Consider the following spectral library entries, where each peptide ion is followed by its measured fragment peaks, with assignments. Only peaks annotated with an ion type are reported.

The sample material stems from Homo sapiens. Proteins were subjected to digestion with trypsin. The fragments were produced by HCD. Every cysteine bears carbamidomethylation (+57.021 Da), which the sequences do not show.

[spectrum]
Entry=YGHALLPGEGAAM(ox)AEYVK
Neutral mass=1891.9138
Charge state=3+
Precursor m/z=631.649
M/Z       Int.      label
-----------------------------
110.072   71        Imm-H
129.103   61        y1-H2O
130.087   101       y1-NH3
136.076   91        Imm-Y
147.113   186       y1
155.082   164       internal PG
219.081   69        internal AM(ox)
246.182   100       y2
284.125   251       internal PGE
341.146   235       internal PGEG
346.686   45        y6-CH4SO 2+
358.150   89        b3
364.153   48        internal AEY
378.684   70        y6 2+
382.204   69        y7-CH4SO 2+
409.246   152       y3
414.204   132       y7 2+
429.188   120       b4
469.742   75        b9 2+
498.252   179       b10 2+
514.279   81        a5
520.279   47        y4-H2O
533.771   78        b11 2+
538.288   133       y4
542.274   380       b5
569.290   55        b12 2+
587.792   58        y12-CH4SO 2+
609.327   362       y5
610.789   45        y12-H2O 2+
619.791   191       y12 2+
627.363   162       a6
637.352   70        b6-H2O
655.358   999       b6
692.364   135       y6-CH4SO
756.361   293       y6
763.400   235       y7-CH4SO
809.439   125       b8
827.399   450       y7
834.439   52        y8-CH4SO
891.462   149       y9-CH4SO
898.437   93        y8
938.475   89        b9
955.456   259       y9
977.479   48        b10-H2O
995.500   125       b10
1048.517  125       b11-H2O
1066.525  70        b11
1077.522  70        y11-CH4SO
Confidence in the match: almost certain

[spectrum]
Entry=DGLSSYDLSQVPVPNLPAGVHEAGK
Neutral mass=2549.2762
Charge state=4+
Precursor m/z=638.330
M/Z       Int.      label
-----------------------------
129.103   50        y1-H2O
136.076   55        Imm-Y
169.134   316       internal VP-CO
173.056   41        b2
184.109   35        internal PN-CO
197.129   190       internal VP
200.140   46        internal QV-CO
201.124   41        internal LS
204.135   33        y2
212.104   535       internal PN
216.098   75        internal SQ
228.135   29        internal QV
258.146   68        a3
275.173   46        y3
286.141   107       b3
325.188   345       internal QVP
355.162   39        b4-H2O
366.130   34        internal SYD
373.172   59        b4
397.217   91        y12 3+
404.219   32        y4
433.232   110       y9 2+
442.194   29        b5-H2O
453.164   49        internal SSYD
462.593   35        y14 3+
489.775   41        y10 2+
521.310   61        internal PVPNL
541.274   90        y5
586.322   39        y12-H2O 2+
586.813   64        y12-NH3 2+
591.292   34        internal PAGVHE
595.322   999       y12 2+
605.257   29        b6-H2O
644.858   37        y13 2+
693.383   150       y14 2+
693.884   150       y14 2+ iso1
697.364   71        y7
738.291   90        b7
742.913   46        y15 2+
768.407   71        y8
833.366   51        b8-H2O
847.445   50        y9-H2O
851.377   82        b8
865.455   733       y9
920.400   39        b9-H2O
978.539   108       y10
1048.462  55        b10-H2O
1066.471  60        b10
1092.579  48        y11
1189.636  245       y12
Confidence in the match: almost certain